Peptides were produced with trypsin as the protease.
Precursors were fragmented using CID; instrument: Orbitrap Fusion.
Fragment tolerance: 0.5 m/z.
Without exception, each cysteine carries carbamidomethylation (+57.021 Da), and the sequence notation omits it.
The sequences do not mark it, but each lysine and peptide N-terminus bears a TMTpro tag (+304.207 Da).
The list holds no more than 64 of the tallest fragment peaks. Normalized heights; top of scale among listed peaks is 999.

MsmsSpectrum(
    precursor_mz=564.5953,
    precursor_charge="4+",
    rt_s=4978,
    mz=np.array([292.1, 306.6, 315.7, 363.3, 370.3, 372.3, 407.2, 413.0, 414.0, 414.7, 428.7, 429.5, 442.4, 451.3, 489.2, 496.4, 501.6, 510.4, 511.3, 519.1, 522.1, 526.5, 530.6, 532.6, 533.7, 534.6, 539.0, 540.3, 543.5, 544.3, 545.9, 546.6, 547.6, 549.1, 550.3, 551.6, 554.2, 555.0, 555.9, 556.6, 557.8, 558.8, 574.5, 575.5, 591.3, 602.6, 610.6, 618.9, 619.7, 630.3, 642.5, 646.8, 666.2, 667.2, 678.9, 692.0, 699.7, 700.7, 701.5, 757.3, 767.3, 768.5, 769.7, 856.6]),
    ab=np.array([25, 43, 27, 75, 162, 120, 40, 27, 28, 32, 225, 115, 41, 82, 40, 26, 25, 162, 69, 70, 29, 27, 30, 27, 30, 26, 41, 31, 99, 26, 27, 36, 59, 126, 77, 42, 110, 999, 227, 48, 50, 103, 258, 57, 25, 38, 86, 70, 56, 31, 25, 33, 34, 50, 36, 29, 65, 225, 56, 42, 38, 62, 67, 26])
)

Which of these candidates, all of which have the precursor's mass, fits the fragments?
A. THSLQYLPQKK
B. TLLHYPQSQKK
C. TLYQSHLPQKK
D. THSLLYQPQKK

Result: D, THSLLYQPQKK.

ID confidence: confident, 99%
Explained peaks: y_1 (451.3), y_4++ (555.0), y_6++ (700.7), b_2 (543.5), b_3 (630.3), b_4++ (372.3), b_5 (856.6), b_5++ (428.7), b_6++ (510.4), b_7++ (574.5)